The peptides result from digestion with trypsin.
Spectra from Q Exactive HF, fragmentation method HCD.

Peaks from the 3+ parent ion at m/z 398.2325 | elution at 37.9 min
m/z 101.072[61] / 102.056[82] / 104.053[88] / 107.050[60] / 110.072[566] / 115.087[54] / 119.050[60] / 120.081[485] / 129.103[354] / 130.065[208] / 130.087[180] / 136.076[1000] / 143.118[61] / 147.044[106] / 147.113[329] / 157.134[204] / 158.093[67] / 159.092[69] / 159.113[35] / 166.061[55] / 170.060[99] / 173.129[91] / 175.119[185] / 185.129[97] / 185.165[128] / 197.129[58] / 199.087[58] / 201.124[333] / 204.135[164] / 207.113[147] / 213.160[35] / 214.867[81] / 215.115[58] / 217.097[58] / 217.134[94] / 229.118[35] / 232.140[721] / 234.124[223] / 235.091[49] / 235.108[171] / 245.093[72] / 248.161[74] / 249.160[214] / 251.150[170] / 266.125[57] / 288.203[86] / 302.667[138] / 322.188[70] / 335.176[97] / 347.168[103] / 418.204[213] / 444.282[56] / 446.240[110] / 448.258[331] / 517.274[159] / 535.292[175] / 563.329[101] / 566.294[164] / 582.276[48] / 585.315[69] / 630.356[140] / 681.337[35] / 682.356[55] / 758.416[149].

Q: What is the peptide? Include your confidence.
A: LALHQLVADGR
Probability correct: 99%

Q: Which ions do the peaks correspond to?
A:
mz,ion
175.119,y1+
232.140,y2+
347.168,y3+
418.204,y4+
517.274,y5+
630.356,y6+
758.416,y7+
185.129,b2+
563.329,b5+
158.093,y1-NH3+
215.115,y2-NH3+
157.134,a2+
322.188,int(ALH)
101.072,immonium Q
110.072,immonium H

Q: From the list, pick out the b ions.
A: b2 and b5.

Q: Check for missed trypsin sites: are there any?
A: The peptide contains none.

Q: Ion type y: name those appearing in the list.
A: y1, y2, y3, y4, y5, y6 and y7.

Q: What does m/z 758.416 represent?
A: The peak at m/z 758.416 is assigned to y7+, which represents the last 7 residues (QLVADGR), charge 1+.